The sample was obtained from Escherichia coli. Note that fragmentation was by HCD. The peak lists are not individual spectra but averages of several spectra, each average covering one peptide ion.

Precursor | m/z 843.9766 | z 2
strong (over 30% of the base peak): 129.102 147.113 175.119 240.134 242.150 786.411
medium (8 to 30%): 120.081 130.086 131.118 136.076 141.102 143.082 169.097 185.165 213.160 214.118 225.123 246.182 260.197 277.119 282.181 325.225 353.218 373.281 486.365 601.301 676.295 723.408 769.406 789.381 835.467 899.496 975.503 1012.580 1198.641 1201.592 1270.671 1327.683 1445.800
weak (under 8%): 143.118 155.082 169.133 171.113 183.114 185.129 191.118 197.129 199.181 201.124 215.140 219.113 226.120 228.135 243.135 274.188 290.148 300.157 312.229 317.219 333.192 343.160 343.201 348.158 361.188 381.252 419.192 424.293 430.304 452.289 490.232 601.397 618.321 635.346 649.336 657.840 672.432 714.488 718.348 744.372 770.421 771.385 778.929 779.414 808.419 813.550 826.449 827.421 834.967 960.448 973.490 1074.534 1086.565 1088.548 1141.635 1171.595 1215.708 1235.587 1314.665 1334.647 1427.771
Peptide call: LQTEC(cam)NKVIDLLIK (prob. 99%)
Chemical formula: C74H131N19O23S
Monoisotopic mass: 1685.9386 Da
Intensity explained: 29%
Species: Escherichia coli
Order taken from the database: L1-Q2, C5-K7
Ion assignments:
129.102: y(1)-H2O
130.086: y(1)-NH3
147.113: y(1)
225.123: b(2)-NH3
242.150: b(2)
260.197: y(2)
343.201: b(3)
373.281: y(3)
486.365: y(4)
601.301: b(10)++
601.397: y(5)
649.336: b(11)-NH3++
657.840: b(11)++
714.488: y(6)
723.408: y(12)++
778.929: y(13)-NH3++
813.550: y(7)
834.967: p-H2O++
835.467: p-NH3++
973.490: b(8)
1086.565: b(9)
1201.592: b(10)
1215.708: y(10)
1314.665: b(11)
1427.771: b(12)
1445.800: y(12)